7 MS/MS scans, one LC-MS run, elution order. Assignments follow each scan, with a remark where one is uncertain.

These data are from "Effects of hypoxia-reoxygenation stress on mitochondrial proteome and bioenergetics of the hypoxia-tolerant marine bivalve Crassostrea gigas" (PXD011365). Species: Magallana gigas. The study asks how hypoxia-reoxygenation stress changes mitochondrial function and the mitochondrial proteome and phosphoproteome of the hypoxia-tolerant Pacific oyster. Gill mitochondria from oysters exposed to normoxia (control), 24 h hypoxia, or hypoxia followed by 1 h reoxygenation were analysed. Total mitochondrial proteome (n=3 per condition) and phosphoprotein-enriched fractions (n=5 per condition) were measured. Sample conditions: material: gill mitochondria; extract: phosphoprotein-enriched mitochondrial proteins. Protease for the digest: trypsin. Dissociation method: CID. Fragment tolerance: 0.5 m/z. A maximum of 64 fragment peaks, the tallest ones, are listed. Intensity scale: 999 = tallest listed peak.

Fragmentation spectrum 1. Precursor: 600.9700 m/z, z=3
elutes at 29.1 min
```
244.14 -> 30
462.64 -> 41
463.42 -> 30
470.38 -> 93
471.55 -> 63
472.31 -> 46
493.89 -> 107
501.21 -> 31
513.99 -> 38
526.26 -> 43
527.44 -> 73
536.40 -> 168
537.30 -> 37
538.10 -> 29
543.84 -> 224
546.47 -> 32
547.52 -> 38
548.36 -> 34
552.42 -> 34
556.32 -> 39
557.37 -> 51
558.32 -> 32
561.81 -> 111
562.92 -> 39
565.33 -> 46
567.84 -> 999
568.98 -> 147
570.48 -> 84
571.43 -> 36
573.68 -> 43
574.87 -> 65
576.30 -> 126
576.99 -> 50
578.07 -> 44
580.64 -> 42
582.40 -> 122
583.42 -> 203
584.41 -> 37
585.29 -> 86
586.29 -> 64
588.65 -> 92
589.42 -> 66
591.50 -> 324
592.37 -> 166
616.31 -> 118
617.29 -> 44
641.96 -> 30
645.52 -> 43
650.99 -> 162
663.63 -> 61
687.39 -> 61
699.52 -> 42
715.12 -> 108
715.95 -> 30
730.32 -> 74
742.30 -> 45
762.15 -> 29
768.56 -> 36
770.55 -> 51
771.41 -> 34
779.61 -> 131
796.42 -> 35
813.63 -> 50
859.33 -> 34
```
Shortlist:
  [+57.0215]-DAEKGGDEENTKPLLK [favoured, 70%]
Ions assigned:
```
244.14 -> 30 (b2+)
462.64 -> 41 (unknown)
463.42 -> 30 (unknown)
470.38 -> 93 (y4+)
471.55 -> 63 (unknown)
472.31 -> 46 (unknown)
493.89 -> 107 (unknown)
501.21 -> 31 (b4+)
513.99 -> 38 (unknown)
526.26 -> 43 (unknown)
527.44 -> 73 (unknown)
536.40 -> 168 (y9++)
537.30 -> 37 (unknown)
538.10 -> 29 (unknown)
543.84 -> 224 (y15+++)
546.47 -> 32 (unknown)
547.52 -> 38 (unknown)
548.36 -> 34 (unknown)
552.42 -> 34 (unknown)
556.32 -> 39 (unknown)
557.37 -> 51 (unknown)
558.32 -> 32 (unknown)
561.81 -> 111 (unknown)
562.92 -> 39 (unknown)
565.33 -> 46 (unknown)
567.84 -> 999 (unknown)
568.98 -> 147 (unknown)
570.48 -> 84 (unknown)
571.43 -> 36 (unknown)
573.68 -> 43 (unknown)
574.87 -> 65 (unknown)
576.30 -> 126 (unknown)
576.99 -> 50 (unknown)
578.07 -> 44 (unknown)
580.64 -> 42 (unknown)
582.40 -> 122 (unknown)
583.42 -> 203 (unknown)
584.41 -> 37 (unknown)
585.29 -> 86 (unknown)
586.29 -> 64 (unknown)
588.65 -> 92 (unknown)
589.42 -> 66 (unknown)
591.50 -> 324 (unknown)
592.37 -> 166 (unknown)
616.31 -> 118 (unknown)
617.29 -> 44 (unknown)
641.96 -> 30 (unknown)
645.52 -> 43 (unknown)
650.99 -> 162 (y12++)
663.63 -> 61 (unknown)
687.39 -> 61 (unknown)
699.52 -> 42 (y6+)
715.12 -> 108 (y13++ or b13++)
715.95 -> 30 (unknown)
730.32 -> 74 (b7+)
742.30 -> 45 (unknown)
762.15 -> 29 (unknown)
768.56 -> 36 (unknown)
770.55 -> 51 (unknown)
771.41 -> 34 (unknown)
779.61 -> 131 (y14++)
796.42 -> 35 (unknown)
813.63 -> 50 (y7+)
859.33 -> 34 (b8+)
```

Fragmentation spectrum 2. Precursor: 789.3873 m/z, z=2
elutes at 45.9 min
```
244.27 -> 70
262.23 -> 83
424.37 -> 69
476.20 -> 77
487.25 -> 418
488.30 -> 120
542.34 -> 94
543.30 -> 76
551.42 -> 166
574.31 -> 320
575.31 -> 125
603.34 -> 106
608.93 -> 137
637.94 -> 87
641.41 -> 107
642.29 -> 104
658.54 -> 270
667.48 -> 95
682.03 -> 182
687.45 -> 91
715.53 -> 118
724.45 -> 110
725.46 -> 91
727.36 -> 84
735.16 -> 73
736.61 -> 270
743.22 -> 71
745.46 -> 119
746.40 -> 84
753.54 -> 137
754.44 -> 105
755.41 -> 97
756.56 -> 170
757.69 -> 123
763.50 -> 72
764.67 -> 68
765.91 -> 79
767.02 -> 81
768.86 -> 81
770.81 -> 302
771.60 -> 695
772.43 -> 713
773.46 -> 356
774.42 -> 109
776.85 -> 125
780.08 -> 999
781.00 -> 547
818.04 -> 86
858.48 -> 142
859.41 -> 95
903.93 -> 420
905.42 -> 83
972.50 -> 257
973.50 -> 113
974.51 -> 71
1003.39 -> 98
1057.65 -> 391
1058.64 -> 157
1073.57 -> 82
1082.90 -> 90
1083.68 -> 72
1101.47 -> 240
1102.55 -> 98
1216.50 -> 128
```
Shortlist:
  FNVDENGNLSPSKR selected as M+1 [secure, 99%]
Modifications: none
Share of listed intensity explained: 37%
Order taken from the database: G7-N8, P11-R14
Ions assigned:
```
244.27 -> 70 (b2-H2O+)
262.23 -> 83 (b2+)
424.37 -> 69 (unknown)
476.20 -> 77 (b4+)
487.25 -> 418 (y4+)
488.30 -> 120 (y4+ isotope)
542.34 -> 94 (unknown)
543.30 -> 76 (unknown)
551.42 -> 166 (y10++)
574.31 -> 320 (y5+)
575.31 -> 125 (y5+ isotope)
603.34 -> 106 (unknown)
608.93 -> 137 (y11++)
637.94 -> 87 (unknown)
641.41 -> 107 (unknown)
642.29 -> 104 (unknown)
658.54 -> 270 (y12++)
667.48 -> 95 (unknown)
682.03 -> 182 (unknown)
687.45 -> 91 (y6+)
715.53 -> 118 (y13++)
724.45 -> 110 (unknown)
725.46 -> 91 (unknown)
727.36 -> 84 (unknown)
735.16 -> 73 (unknown)
736.61 -> 270 (unknown)
743.22 -> 71 (unknown)
745.46 -> 119 (unknown)
746.40 -> 84 (unknown)
753.54 -> 137 (unknown)
754.44 -> 105 (unknown)
755.41 -> 97 (unknown)
756.56 -> 170 (unknown)
757.69 -> 123 (unknown)
763.50 -> 72 (unknown)
764.67 -> 68 (unknown)
765.91 -> 79 (unknown)
767.02 -> 81 (unknown)
768.86 -> 81 (unknown)
770.81 -> 302 (unknown)
771.60 -> 695 (unknown)
772.43 -> 713 (unknown)
773.46 -> 356 (unknown)
774.42 -> 109 (unknown)
776.85 -> 125 (unknown)
780.08 -> 999 (p-H2O++)
781.00 -> 547 (unknown)
818.04 -> 86 (unknown)
858.48 -> 142 (y8+)
859.41 -> 95 (y8+ isotope)
903.93 -> 420 (unknown)
905.42 -> 83 (unknown)
972.50 -> 257 (y9+)
973.50 -> 113 (y9+ isotope)
974.51 -> 71 (unknown)
1003.39 -> 98 (b9+)
1057.65 -> 391 (unknown)
1058.64 -> 157 (unknown)
1073.57 -> 82 (unknown)
1082.90 -> 90 (unknown)
1083.68 -> 72 (unknown)
1101.47 -> 240 (y10+)
1102.55 -> 98 (y10+ isotope)
1216.50 -> 128 (y11+)
```

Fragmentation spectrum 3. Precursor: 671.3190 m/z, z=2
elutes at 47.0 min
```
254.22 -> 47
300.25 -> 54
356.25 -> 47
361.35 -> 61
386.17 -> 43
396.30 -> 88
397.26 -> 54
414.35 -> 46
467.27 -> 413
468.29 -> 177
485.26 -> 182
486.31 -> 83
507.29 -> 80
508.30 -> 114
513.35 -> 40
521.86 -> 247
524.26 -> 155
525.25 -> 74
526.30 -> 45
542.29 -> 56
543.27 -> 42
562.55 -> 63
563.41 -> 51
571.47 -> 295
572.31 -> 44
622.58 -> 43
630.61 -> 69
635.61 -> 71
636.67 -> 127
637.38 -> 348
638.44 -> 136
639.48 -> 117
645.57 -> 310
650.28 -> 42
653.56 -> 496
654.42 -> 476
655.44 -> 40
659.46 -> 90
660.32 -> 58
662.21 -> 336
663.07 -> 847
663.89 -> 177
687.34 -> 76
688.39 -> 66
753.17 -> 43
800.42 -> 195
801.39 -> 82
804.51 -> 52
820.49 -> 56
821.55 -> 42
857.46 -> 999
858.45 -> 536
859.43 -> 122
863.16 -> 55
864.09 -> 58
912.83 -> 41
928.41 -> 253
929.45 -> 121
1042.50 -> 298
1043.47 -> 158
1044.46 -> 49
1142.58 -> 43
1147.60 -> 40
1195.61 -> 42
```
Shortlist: no peptide assigned

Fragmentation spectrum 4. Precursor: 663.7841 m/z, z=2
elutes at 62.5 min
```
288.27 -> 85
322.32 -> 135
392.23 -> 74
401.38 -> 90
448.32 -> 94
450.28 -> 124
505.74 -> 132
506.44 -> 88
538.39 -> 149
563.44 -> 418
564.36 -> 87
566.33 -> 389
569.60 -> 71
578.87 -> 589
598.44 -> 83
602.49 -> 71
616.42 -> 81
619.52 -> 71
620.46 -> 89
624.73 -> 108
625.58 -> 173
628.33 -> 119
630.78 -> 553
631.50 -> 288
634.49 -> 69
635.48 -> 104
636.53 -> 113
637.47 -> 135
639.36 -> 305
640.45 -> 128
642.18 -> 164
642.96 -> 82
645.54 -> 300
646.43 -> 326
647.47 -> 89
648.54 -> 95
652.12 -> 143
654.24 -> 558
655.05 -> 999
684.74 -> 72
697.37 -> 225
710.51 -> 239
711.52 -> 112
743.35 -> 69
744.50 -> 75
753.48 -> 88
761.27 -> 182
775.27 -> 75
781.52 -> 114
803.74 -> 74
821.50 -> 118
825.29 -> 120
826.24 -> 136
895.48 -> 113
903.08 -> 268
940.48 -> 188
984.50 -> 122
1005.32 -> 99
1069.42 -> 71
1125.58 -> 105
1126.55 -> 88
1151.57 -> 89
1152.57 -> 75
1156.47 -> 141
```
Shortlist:
  GISEDQMN[+0.9840]EFR [probable, 95%]
Modifications: deamidation on N8
Mass error: -1.6 ppm
Share of listed intensity explained: 31%
Order taken from the database: N8-E9, F10-R11
Ions assigned:
```
288.27 -> 85 (unknown)
322.32 -> 135 (y2+)
392.23 -> 74 (unknown)
401.38 -> 90 (unknown)
448.32 -> 94 (unknown)
450.28 -> 124 (unknown)
505.74 -> 132 (unknown)
506.44 -> 88 (unknown)
538.39 -> 149 (unknown)
563.44 -> 418 (unknown)
564.36 -> 87 (unknown)
566.33 -> 389 (y4+)
569.60 -> 71 (unknown)
578.87 -> 589 (y9++)
598.44 -> 83 (unknown)
602.49 -> 71 (unknown)
616.42 -> 81 (unknown)
619.52 -> 71 (unknown)
620.46 -> 89 (unknown)
624.73 -> 108 (unknown)
625.58 -> 173 (unknown)
628.33 -> 119 (unknown)
630.78 -> 553 (unknown)
631.50 -> 288 (unknown)
634.49 -> 69 (unknown)
635.48 -> 104 (y10++)
636.53 -> 113 (unknown)
637.47 -> 135 (unknown)
639.36 -> 305 (unknown)
640.45 -> 128 (unknown)
642.18 -> 164 (unknown)
642.96 -> 82 (unknown)
645.54 -> 300 (unknown)
646.43 -> 326 (unknown)
647.47 -> 89 (unknown)
648.54 -> 95 (unknown)
652.12 -> 143 (unknown)
654.24 -> 558 (unknown)
655.05 -> 999 (p-H2O++)
684.74 -> 72 (unknown)
697.37 -> 225 (y5+)
710.51 -> 239 (unknown)
711.52 -> 112 (unknown)
743.35 -> 69 (b7-H2O+)
744.50 -> 75 (b7-NH3+)
753.48 -> 88 (unknown)
761.27 -> 182 (b7+)
775.27 -> 75 (unknown)
781.52 -> 114 (unknown)
803.74 -> 74 (unknown)
821.50 -> 118 (unknown)
825.29 -> 120 (y6+)
826.24 -> 136 (unknown)
895.48 -> 113 (unknown)
903.08 -> 268 (unknown)
940.48 -> 188 (y7+)
984.50 -> 122 (unknown)
1005.32 -> 99 (b9+)
1069.42 -> 71 (y8+)
1125.58 -> 105 (unknown)
1126.55 -> 88 (unknown)
1151.57 -> 89 (unknown)
1152.57 -> 75 (unknown)
1156.47 -> 141 (y9+)
```

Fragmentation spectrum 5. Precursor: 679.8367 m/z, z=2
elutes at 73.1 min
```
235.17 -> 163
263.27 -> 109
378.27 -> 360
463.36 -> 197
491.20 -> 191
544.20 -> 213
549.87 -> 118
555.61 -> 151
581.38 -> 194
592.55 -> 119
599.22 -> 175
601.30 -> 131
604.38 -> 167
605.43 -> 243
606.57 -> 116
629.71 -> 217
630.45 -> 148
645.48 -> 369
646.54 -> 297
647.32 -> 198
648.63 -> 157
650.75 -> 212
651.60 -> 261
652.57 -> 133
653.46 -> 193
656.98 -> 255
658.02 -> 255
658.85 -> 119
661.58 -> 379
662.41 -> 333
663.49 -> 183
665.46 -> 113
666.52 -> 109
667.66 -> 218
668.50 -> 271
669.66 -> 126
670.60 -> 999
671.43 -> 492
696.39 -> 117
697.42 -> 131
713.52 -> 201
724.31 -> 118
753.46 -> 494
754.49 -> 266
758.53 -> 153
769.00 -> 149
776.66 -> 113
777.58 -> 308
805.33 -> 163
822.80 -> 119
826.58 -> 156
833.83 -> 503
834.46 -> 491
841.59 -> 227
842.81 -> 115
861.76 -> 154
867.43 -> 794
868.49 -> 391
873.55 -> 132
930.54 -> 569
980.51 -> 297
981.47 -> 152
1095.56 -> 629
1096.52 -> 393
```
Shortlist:
  VYDINGDGYITK selected as M+1 [secure, 99%]
Modifications: none
Share of listed intensity explained: 40%
Order taken from the database: V1-Y2, Y9-K12
Ions assigned:
```
235.17 -> 163 (a2+)
263.27 -> 109 (b2+)
378.27 -> 360 (b3+)
463.36 -> 197 (a4+)
491.20 -> 191 (b4+ or y9++)
544.20 -> 213 (unknown)
549.87 -> 118 (unknown)
555.61 -> 151 (unknown)
581.38 -> 194 (y5+)
592.55 -> 119 (unknown)
599.22 -> 175 (unknown)
601.30 -> 131 (unknown)
604.38 -> 167 (unknown)
605.43 -> 243 (b5+)
606.57 -> 116 (b5+ isotope)
629.71 -> 217 (unknown)
630.45 -> 148 (unknown)
645.48 -> 369 (unknown)
646.54 -> 297 (unknown)
647.32 -> 198 (unknown)
648.63 -> 157 (unknown)
650.75 -> 212 (unknown)
651.60 -> 261 (unknown)
652.57 -> 133 (unknown)
653.46 -> 193 (unknown)
656.98 -> 255 (unknown)
658.02 -> 255 (unknown)
658.85 -> 119 (unknown)
661.58 -> 379 (unknown)
662.41 -> 333 (unknown)
663.49 -> 183 (unknown)
665.46 -> 113 (unknown)
666.52 -> 109 (unknown)
667.66 -> 218 (unknown)
668.50 -> 271 (unknown)
669.66 -> 126 (unknown)
670.60 -> 999 (p-H2O++)
671.43 -> 492 (unknown)
696.39 -> 117 (y6+)
697.42 -> 131 (unknown)
713.52 -> 201 (unknown)
724.31 -> 118 (unknown)
753.46 -> 494 (y7+)
754.49 -> 266 (y7+ isotope)
758.53 -> 153 (unknown)
769.00 -> 149 (unknown)
776.66 -> 113 (unknown)
777.58 -> 308 (unknown)
805.33 -> 163 (unknown)
822.80 -> 119 (unknown)
826.58 -> 156 (unknown)
833.83 -> 503 (unknown)
834.46 -> 491 (b8+)
841.59 -> 227 (unknown)
842.81 -> 115 (unknown)
861.76 -> 154 (unknown)
867.43 -> 794 (y8+)
868.49 -> 391 (y8+ isotope)
873.55 -> 132 (unknown)
930.54 -> 569 (unknown)
980.51 -> 297 (y9+ or b9-NH3+)
981.47 -> 152 (unknown)
1095.56 -> 629 (y10+)
1096.52 -> 393 (y10+ isotope)
```

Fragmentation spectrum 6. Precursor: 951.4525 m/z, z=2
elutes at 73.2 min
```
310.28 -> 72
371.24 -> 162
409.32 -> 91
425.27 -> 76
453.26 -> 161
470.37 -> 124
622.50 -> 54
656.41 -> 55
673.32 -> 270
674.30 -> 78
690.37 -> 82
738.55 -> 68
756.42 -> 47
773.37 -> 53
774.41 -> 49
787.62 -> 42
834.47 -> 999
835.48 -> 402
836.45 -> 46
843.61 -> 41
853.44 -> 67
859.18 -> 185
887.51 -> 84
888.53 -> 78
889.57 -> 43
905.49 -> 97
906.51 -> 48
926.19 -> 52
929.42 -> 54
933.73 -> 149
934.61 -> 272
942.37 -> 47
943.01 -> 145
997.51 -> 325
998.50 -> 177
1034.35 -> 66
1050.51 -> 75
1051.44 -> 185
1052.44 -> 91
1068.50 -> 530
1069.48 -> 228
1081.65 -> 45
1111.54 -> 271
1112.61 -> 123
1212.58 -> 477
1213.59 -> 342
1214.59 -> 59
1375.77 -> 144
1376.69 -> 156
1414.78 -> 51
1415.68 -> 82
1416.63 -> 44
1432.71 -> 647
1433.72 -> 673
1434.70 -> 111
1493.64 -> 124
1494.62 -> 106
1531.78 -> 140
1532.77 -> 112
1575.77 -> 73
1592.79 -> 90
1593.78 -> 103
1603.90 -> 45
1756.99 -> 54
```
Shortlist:
  [+57.0215]-GANAVGYTNYPDNVVYK [favoured, 65%]
Ions assigned:
```
310.28 -> 72 (y2+)
371.24 -> 162 (b4+)
409.32 -> 91 (y3+)
425.27 -> 76 (unknown)
453.26 -> 161 (b5-NH3+)
470.37 -> 124 (b5+)
622.50 -> 54 (y5+)
656.41 -> 55 (unknown)
673.32 -> 270 (b7-NH3+)
674.30 -> 78 (b7-NH3+ isotope)
690.37 -> 82 (b7+)
738.55 -> 68 (unknown)
756.42 -> 47 (unknown)
773.37 -> 53 (b8-H2O+)
774.41 -> 49 (unknown)
787.62 -> 42 (unknown)
834.47 -> 999 (y7+)
835.48 -> 402 (y7+ isotope)
836.45 -> 46 (unknown)
843.61 -> 41 (unknown)
853.44 -> 67 (unknown)
859.18 -> 185 (y15++)
887.51 -> 84 (b9-H2O+)
888.53 -> 78 (unknown)
889.57 -> 43 (unknown)
905.49 -> 97 (b9+)
906.51 -> 48 (b9+ isotope)
926.19 -> 52 (unknown)
929.42 -> 54 (unknown)
933.73 -> 149 (unknown)
934.61 -> 272 (unknown)
942.37 -> 47 (unknown)
943.01 -> 145 (unknown)
997.51 -> 325 (y8+)
998.50 -> 177 (y8+ isotope)
1034.35 -> 66 (unknown)
1050.51 -> 75 (b10-H2O+)
1051.44 -> 185 (b10-NH3+)
1052.44 -> 91 (b10-NH3+ isotope)
1068.50 -> 530 (b10+)
1069.48 -> 228 (b10+ isotope)
1081.65 -> 45 (unknown)
1111.54 -> 271 (y9+)
1112.61 -> 123 (y9+ isotope)
1212.58 -> 477 (y10+)
1213.59 -> 342 (y10+ isotope)
1214.59 -> 59 (unknown)
1375.77 -> 144 (y11+)
1376.69 -> 156 (b13-H2O+)
1414.78 -> 51 (y12-H2O+)
1415.68 -> 82 (y12-NH3+)
1416.63 -> 44 (y12-NH3+ isotope)
1432.71 -> 647 (y12+)
1433.72 -> 673 (y12+ isotope)
1434.70 -> 111 (unknown)
1493.64 -> 124 (b14+)
1494.62 -> 106 (b14+ isotope)
1531.78 -> 140 (y13+)
1532.77 -> 112 (y13+ isotope)
1575.77 -> 73 (b15-NH3+)
1592.79 -> 90 (b15+)
1593.78 -> 103 (b15+ isotope)
1603.90 -> 45 (unknown)
1756.99 -> 54 (unknown)
```

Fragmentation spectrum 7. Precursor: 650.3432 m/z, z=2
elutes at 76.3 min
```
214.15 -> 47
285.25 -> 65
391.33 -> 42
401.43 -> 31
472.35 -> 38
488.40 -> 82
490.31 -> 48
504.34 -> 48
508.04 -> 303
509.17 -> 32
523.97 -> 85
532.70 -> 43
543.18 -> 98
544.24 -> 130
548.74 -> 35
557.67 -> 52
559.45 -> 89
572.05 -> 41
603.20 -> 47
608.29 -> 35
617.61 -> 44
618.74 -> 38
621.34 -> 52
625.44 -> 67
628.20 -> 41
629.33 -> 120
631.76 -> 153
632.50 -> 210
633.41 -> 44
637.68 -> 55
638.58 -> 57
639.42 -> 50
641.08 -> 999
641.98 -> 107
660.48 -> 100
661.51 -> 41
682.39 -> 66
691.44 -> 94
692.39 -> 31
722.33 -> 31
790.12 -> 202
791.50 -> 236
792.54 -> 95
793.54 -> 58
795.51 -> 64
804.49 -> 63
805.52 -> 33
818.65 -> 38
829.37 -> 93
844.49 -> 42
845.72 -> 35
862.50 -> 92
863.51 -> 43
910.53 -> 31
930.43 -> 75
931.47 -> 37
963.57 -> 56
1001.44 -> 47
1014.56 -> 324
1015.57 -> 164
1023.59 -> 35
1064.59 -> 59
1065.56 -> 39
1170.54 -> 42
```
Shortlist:
  YATTAMTASILR selected as M+1 [secure, 99%]
Modifications: none
Share of listed intensity explained: 38%
Order taken from the database: Y1-A2, I10-R12
Ions assigned:
```
214.15 -> 47 (unknown)
285.25 -> 65 (unknown)
391.33 -> 42 (unknown)
401.43 -> 31 (y3+)
472.35 -> 38 (unknown)
488.40 -> 82 (y4+)
490.31 -> 48 (b5-H2O+)
504.34 -> 48 (unknown)
508.04 -> 303 (unknown)
509.17 -> 32 (unknown)
523.97 -> 85 (y10-H2O++)
532.70 -> 43 (unknown)
543.18 -> 98 (unknown)
544.24 -> 130 (unknown)
548.74 -> 35 (unknown)
557.67 -> 52 (unknown)
559.45 -> 89 (y5+)
572.05 -> 41 (unknown)
603.20 -> 47 (unknown)
608.29 -> 35 (unknown)
617.61 -> 44 (unknown)
618.74 -> 38 (unknown)
621.34 -> 52 (b6-H2O+)
625.44 -> 67 (unknown)
628.20 -> 41 (unknown)
629.33 -> 120 (unknown)
631.76 -> 153 (unknown)
632.50 -> 210 (unknown)
633.41 -> 44 (unknown)
637.68 -> 55 (unknown)
638.58 -> 57 (unknown)
639.42 -> 50 (unknown)
641.08 -> 999 (p-H2O++)
641.98 -> 107 (unknown)
660.48 -> 100 (y6+)
661.51 -> 41 (y6+ isotope)
682.39 -> 66 (unknown)
691.44 -> 94 (unknown)
692.39 -> 31 (unknown)
722.33 -> 31 (b7-H2O+)
790.12 -> 202 (unknown)
791.50 -> 236 (y7+)
792.54 -> 95 (y7+ isotope)
793.54 -> 58 (unknown)
795.51 -> 64 (unknown)
804.49 -> 63 (unknown)
805.52 -> 33 (unknown)
818.65 -> 38 (unknown)
829.37 -> 93 (unknown)
844.49 -> 42 (y8-H2O+)
845.72 -> 35 (unknown)
862.50 -> 92 (y8+)
863.51 -> 43 (y8+ isotope)
910.53 -> 31 (unknown)
930.43 -> 75 (unknown)
931.47 -> 37 (unknown)
963.57 -> 56 (y9+)
1001.44 -> 47 (unknown)
1014.56 -> 324 (unknown)
1015.57 -> 164 (unknown)
1023.59 -> 35 (unknown)
1064.59 -> 59 (y10+)
1065.56 -> 39 (y10+ isotope)
1170.54 -> 42 (unknown)
```